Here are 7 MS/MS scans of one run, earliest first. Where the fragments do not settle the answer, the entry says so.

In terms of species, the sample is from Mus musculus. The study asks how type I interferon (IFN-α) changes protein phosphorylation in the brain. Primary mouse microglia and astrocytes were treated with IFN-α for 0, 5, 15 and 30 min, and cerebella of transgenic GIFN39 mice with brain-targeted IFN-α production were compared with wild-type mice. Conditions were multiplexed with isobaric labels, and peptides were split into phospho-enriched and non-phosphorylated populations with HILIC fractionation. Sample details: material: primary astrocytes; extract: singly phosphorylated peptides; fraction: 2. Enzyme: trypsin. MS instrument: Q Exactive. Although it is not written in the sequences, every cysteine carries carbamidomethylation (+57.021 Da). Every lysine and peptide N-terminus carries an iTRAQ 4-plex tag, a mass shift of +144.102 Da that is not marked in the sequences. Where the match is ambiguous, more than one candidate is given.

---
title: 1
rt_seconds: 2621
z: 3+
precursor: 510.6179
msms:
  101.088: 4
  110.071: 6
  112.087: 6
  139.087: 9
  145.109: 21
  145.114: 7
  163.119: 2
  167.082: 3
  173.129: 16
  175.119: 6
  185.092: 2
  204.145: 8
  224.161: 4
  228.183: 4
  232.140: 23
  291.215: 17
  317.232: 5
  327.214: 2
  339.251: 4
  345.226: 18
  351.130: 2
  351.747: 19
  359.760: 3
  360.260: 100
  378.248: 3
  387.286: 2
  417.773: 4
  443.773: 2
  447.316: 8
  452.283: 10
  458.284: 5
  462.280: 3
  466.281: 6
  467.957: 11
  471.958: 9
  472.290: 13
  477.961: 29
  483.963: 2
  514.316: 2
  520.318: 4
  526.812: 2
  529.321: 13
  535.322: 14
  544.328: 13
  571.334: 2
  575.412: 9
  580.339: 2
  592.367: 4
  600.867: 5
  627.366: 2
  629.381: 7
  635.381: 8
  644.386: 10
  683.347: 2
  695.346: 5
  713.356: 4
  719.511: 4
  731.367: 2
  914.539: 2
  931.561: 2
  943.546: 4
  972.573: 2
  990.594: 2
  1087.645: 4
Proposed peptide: SLPSS(ph)DKRK, probability 90%; or SLPS(ph)SDKRK, probability 10%
Modified residues: phosphorylation on S5
Calculated monoisotopic mass: 1528.8340 Da
Error: -1.4 ppm
Organism: Mus musculus
Peak identities (top candidate): 112.087 Imm-R-NH3 | 145.109 tag ion | 167.082 internal PS-H2O | 185.092 internal PS | 204.145 a1 | 224.161 y2++ | 232.140 b1 | 291.215 y1 | 317.232 a2 | 327.214 b2-H2O | 345.226 b2 | 351.747 y3-NH3++ | 360.260 y3++ | 417.773 y4++ | 447.316 y2 | 452.283 y5-H3PO4++ | 477.961 precursor-H3PO4+++ | 544.328 y7-H3PO4++ | 571.334 b8-H3PO4++ | 600.867 y8-H3PO4++ | 713.356 b6-H3PO4 | 719.511 y3 | 990.594 y6-H3PO4 | 1087.645 y7-H3PO4

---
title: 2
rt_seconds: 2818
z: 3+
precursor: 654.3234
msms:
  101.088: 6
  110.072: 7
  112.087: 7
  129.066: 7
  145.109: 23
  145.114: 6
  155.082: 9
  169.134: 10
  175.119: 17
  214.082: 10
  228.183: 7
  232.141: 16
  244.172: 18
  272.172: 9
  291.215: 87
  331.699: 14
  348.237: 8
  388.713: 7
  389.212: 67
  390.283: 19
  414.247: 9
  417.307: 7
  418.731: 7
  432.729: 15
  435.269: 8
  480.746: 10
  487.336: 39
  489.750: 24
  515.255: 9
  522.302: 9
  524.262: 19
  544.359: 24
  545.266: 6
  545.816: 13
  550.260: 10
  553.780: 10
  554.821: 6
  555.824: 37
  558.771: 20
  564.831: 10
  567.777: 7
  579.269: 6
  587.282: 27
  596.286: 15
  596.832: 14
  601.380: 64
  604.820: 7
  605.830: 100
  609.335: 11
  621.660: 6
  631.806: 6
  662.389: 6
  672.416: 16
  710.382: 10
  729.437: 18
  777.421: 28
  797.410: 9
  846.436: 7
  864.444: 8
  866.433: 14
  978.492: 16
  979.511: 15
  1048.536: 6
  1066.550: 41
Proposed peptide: KMNDSNS(ph)SGAGGPVK, probability 85%; or KMNDSNSS(ph)GAGGPVK, probability 10%
Modified residues: phosphorylation on S7
Calculated monoisotopic mass: 1959.9451 Da
Error: +1.7 ppm
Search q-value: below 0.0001
Organism: Mus musculus
Peak identities (top candidate): 129.066 internal GA | 145.109 tag ion | 155.082 internal GP | 244.172 y3++ | 291.215 y1 | 331.699 b3++ | 389.212 b4++ | 390.283 y2 | 417.307 b1 | 432.729 b5++ | 480.746 b6-H2O++ | 487.336 y3 | 489.750 b6++ | 524.262 b7-H3PO4++ | 544.359 y4 | 567.777 b8-H3PO4++ | 596.286 b9-H3PO4++ | 601.380 y5 | 621.660 precursor-H3PO4+++ | 631.806 b10-H3PO4++ | 662.389 b3 | 672.416 y6 | 729.437 y7 | 777.421 b4 | 846.436 b5-H2O | 864.444 b5 | 978.492 b6

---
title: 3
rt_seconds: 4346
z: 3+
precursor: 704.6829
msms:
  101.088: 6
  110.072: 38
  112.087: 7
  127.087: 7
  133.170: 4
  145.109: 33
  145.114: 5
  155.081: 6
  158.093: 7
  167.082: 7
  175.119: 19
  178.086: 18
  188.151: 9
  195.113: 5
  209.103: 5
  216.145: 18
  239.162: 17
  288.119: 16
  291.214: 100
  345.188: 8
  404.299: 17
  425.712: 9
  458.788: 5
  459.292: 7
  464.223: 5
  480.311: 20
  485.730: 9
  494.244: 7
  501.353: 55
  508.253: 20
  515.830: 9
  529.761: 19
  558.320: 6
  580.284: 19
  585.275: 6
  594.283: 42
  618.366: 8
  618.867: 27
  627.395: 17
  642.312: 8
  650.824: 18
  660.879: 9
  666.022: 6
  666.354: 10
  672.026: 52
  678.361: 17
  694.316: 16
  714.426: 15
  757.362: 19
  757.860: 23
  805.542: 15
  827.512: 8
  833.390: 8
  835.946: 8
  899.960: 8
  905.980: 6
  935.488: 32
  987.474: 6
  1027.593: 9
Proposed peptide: AEYADRHAELSGS(ph)PLK, probability 98%
Modified residues: phosphorylation on S13
Calculated monoisotopic mass: 2111.0292 Da
Error: -1.1 ppm
Organism: Mus musculus
Peak identities: 110.072 Imm-H | 112.087 Imm-R-NH3 | 145.109 tag ion | 188.151 a1 | 209.103 internal HA | 216.145 b1 | 291.214 y1 | 345.188 b2 | 404.299 y2 | 425.712 b6++ | 485.730 b7-NH3++ | 494.244 b7++ | 501.353 y3 | 508.253 b3 | 529.761 b8++ | 585.275 b9-H2O++ | 594.283 b9++ | 627.395 y5-H3PO4 | 642.312 b10-NH3++ | 650.824 b10++ | 660.879 y11-H3PO4++ | 672.026 precursor-H3PO4+++ | 694.316 b5 | 714.426 y6-H3PO4 | 757.362 b13-H3PO4++ | 757.860 b13-H3PO4++ isotope | 827.512 y7-H3PO4 | 833.390 b6-NH3 | 899.960 y15-H3PO4++ | 987.474 b7 | 1027.593 y9-H3PO4

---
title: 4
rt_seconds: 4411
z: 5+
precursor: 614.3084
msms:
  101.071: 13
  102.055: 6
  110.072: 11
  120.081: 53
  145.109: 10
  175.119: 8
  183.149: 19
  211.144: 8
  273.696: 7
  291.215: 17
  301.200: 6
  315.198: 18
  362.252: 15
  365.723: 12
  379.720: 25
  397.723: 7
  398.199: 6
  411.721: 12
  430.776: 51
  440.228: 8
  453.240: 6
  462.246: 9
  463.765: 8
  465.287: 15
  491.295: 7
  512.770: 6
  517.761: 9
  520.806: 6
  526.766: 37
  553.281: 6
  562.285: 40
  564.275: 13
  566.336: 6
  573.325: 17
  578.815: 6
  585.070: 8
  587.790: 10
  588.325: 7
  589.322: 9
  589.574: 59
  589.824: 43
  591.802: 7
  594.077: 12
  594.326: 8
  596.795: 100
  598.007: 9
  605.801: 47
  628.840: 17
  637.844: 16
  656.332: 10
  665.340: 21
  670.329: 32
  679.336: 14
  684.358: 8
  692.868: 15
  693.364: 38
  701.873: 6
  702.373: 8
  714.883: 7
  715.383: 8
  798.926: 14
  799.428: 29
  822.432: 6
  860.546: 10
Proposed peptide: ASREPHTEASFPLQESES(ph)PKEAK, probability 95%
Modified residues: phosphorylation on S18
Calculated monoisotopic mass: 3066.5025 Da
Error: +1.0 ppm
Organism: Mus musculus
Peak identities: 101.071 Imm-Q | 102.055 Imm-E | 110.072 Imm-H | 120.081 Imm-F | 145.109 tag ion | 183.149 internal PL-CO | 211.144 internal PL | 291.215 y1 | 362.252 y2 | 411.721 b6++ | 430.776 y5++ | 453.240 b7-H2O++ | 462.246 b7++ | 465.287 y6-H3PO4++ | 491.295 y3 | 517.761 b8-H2O++ | 526.766 b8++ | 553.281 b9-H2O++ | 562.285 b9++ | 573.325 y8-H3PO4++ | 588.325 b4 | 596.795 b10-H2O++ | 605.801 b10++ | 637.844 y9-H3PO4++ | 670.329 b11-H2O++ | 679.336 b11++ | 701.873 y10-H3PO4++ | 702.373 y10-H3PO4++ isotope | 822.432 b6 | 860.546 y5

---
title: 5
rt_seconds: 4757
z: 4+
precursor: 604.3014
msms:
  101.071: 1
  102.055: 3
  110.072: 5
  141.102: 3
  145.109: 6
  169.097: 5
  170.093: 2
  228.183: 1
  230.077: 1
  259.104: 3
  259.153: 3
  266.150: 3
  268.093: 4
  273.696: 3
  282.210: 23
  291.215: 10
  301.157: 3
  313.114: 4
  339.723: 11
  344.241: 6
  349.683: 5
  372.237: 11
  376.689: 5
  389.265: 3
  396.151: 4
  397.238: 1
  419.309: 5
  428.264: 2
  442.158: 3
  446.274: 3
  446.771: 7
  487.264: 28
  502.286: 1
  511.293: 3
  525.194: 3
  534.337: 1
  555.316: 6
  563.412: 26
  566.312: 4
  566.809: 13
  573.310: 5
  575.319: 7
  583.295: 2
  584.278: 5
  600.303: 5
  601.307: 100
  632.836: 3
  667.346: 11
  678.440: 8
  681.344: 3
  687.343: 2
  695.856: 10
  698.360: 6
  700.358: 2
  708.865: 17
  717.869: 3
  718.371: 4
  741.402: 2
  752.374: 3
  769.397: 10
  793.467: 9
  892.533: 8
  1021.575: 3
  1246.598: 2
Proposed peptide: GGIDNPAITS(ph)DQEVDDKK, probability 90%; or GGIDNPAIT(ph)SDQEVDDKK, probability 5%
Modified residues: phosphorylation on S10
Calculated monoisotopic mass: 2413.1739 Da
Error: +1.1 ppm
Organism: Mus musculus
Peak identities (top candidate): 101.071 Imm-Q | 102.055 Imm-E | 141.102 internal PA-CO | 145.109 tag ion | 169.097 internal PA | 230.077 internal DN | 259.153 b2 | 273.696 y2-NH3++ | 282.210 y2++ | 291.215 y1 | 339.723 y3++ | 344.241 a3 | 372.237 b3 | 397.238 y4++ | 446.771 y5++ | 487.264 b4 | 502.286 y6-H2O++ | 511.293 y6++ | 563.412 y2 | 566.312 y7-H2O++ | 566.809 y7-NH3++ | 573.310 a5 | 575.319 y7++ | 583.295 b5-H2O | 584.278 b5-NH3 | 601.307 b5 | 632.836 y8++ | 667.346 y9-H3PO4++ | 678.440 y3 | 698.360 b6 | 717.869 y10-H3PO4++ | 718.371 y10-H3PO4++ isotope | 741.402 a7 | 752.374 b7-NH3 | 769.397 b7 | 793.467 y4 | 892.533 y5 | 1021.575 y6

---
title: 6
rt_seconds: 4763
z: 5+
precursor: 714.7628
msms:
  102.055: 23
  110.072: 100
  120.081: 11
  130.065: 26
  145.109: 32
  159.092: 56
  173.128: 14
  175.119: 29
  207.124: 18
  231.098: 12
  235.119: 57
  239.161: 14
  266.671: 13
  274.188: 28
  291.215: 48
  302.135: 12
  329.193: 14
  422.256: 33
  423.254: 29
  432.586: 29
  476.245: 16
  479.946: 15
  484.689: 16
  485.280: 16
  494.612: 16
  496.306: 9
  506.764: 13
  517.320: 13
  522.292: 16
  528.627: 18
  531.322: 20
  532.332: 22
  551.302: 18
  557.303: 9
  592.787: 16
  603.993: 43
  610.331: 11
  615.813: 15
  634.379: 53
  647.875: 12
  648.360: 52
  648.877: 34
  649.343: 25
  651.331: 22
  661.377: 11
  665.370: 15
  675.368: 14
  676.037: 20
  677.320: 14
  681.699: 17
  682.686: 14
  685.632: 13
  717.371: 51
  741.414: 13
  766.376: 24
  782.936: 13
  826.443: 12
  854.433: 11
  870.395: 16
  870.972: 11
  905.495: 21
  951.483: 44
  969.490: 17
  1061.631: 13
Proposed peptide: KDEGKAPHWTSASLTEAAAHPHS(ph)PEMK, probability 99%
Modified residues: phosphorylation on S23
Calculated monoisotopic mass: 3568.7621 Da
Error: +4.3 ppm
Organism: Mus musculus
Peak identities: 102.055 Imm-E | 110.072 Imm-H | 145.109 tag ion | 159.092 Imm-W | 207.124 internal PH-CO | 231.098 internal TE | 235.119 internal PH | 266.671 b2++ | 274.188 y1-NH3 | 291.215 y1 | 302.135 internal TEA | 422.256 y2 | 432.586 b8+++ | 476.245 y7-H3PO4++ | 494.612 b9+++ | 531.322 b6++ | 532.332 b2 | 551.302 y3 | 557.303 b11+++ | 615.813 y10-H3PO4++ | 651.331 y11-H3PO4++ | 661.377 b3 | 717.371 y5-H3PO4 | 741.414 b9++ | 766.376 y13-H3PO4++ | 782.936 b10-H2O++ | 826.443 b11-H2O++ | 854.433 y6-H3PO4 | 870.972 b12++ | 1061.631 b6

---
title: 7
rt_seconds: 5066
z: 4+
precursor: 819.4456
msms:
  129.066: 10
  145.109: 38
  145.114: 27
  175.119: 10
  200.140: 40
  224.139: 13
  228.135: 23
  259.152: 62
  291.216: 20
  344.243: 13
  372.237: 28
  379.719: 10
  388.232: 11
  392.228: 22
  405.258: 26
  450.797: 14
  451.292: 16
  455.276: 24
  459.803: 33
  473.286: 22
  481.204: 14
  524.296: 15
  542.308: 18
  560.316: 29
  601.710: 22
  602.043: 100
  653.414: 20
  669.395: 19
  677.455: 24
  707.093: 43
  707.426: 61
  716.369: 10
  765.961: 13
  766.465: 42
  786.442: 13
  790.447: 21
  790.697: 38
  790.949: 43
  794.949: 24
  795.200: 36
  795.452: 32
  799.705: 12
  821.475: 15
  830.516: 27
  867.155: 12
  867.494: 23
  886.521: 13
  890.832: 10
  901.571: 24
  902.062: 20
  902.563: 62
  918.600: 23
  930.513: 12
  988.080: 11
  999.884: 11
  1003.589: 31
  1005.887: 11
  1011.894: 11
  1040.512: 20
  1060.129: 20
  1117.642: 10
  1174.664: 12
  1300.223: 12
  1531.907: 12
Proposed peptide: NLTSS(ph)SLNDISDKPEKDQLKNK, probability 50%; or NLTSSS(ph)LNDISDKPEKDQLKNK, probability 45%
Organism: Mus musculus
Peak identities (top candidate): 145.109 tag ion | 200.140 internal LN-CO | 228.135 internal LN | 259.152 b1 | 291.216 y1 | 344.243 a2 | 372.237 b2 | 388.232 y2-NH3 | 405.258 y2 | 451.292 y5-NH3++ | 455.276 b3-H2O | 459.803 y5++ | 473.286 b3 | 542.308 b4-H2O | 560.316 b4 | 602.043 y10+++ | 653.414 y7++ | 669.395 y12+++ | 677.455 y3 | 707.093 y13+++ | 707.426 y13+++ isotope | 716.369 b6-H3PO4 | 766.465 y9++ | 794.949 precursor-H3PO4++++ | 795.200 precursor-H3PO4++++ isotope | 795.452 precursor-H3PO4++++ 2nd isotope | 901.571 y5-NH3 | 902.563 y10++ | 918.600 y5 | 1003.589 y12++ | 1060.129 y13++ | 1117.642 y14++ | 1174.664 y15++ | 1531.907 y9